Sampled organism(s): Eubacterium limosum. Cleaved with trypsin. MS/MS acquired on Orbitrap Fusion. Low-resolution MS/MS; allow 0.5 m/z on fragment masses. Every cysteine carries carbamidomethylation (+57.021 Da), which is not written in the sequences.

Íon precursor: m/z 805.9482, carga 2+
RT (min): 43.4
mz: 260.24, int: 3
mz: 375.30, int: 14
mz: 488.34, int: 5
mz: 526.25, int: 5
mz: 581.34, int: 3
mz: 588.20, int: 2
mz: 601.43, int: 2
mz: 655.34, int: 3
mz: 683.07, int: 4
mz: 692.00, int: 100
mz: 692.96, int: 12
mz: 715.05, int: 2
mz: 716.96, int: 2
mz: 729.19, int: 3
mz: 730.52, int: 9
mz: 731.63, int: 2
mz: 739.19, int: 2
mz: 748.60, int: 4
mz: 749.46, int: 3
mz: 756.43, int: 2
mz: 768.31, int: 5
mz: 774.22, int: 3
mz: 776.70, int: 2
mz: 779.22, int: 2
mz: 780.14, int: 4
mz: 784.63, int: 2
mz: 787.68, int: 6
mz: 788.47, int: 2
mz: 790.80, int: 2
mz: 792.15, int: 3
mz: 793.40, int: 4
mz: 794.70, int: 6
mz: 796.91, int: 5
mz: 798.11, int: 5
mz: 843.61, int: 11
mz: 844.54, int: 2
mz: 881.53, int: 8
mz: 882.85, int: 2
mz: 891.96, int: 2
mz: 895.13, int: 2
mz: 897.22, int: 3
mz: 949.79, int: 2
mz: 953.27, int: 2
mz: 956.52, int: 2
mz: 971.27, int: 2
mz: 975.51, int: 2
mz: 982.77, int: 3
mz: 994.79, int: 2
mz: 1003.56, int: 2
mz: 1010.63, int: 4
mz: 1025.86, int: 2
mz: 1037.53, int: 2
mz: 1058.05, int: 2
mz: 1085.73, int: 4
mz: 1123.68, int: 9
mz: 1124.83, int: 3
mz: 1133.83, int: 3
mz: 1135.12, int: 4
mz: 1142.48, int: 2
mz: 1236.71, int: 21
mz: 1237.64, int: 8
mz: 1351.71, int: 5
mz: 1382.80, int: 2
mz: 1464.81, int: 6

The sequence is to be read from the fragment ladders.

The 2+ precursor ion, m/z 805.9482, has neutral mass 1609.882 Da.

Reading the y ions from the C-terminus, with water plus a proton (19.018) as the start:
y2 260.24: +241.22 = perhaps K/Q + L/I (order unknown)
y3 375.30: +115.06 = D
y4 488.34: +113.04 = L/I
y5 601.43: +113.09 = L/I
y6 730.52: +129.09 = E
y7 843.61: +113.09 = L/I
y8 956.52: +112.91 = L/I
y9 1085.73: +129.21 = E
y 1382.80: +297.07 = perhaps C(+57.02) + H (order unknown)
Intact peptide (MH+) less the final y ion: 228.09 = perhaps D + L/I, or E + V, or M + P, or N + N (order unknown)

b series (read from the N-terminus; start 1.007, a proton):
b 526.25: +525.24 = an unread stretch
b 655.34: +129.09 = E
b 768.31: +112.97 = L/I
b 881.53: +113.22 = L/I
b 1010.63: +129.10 = E
b 1123.68: +113.05 = L/I
b 1236.71: +113.03 = L/I
b 1351.71: +115.00 = D
b 1464.81: +113.10 = L/I
Step from the final b ion to the whole peptide (MH+ - H2O): 128.07 = K/Q

Sequence with mass gaps: {228.09}{297.07}ELLELLDL(K/Q). Mass does not tell L from I, so L stands for either.

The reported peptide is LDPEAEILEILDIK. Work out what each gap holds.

228.09 Da is LD, whose residues add up to 228.111.
297.07 Da is PEA, whose residues add up to 297.132.
The whole peptide comes to 1609.881 Da, against 1609.882 measured.

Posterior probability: 0.99
Interpreted peaks:
260.24  y2+
375.30  y3+
488.34  y4+
526.25  b5+
601.43  y5+
655.34  b6+
692.00  y12++
730.52  y6+
731.63  y6+ M+1
768.31  b7+
843.61  y7+
844.54  y7+ M+1
881.53  b8+
956.52  y8+
1010.63  b9+
1085.73  y9+
1123.68  b10+
1124.83  b10+ M+1
1236.71  b11+
1237.64  b11+ M+1
1351.71  b12+
1382.80  y12+
1464.81  b13+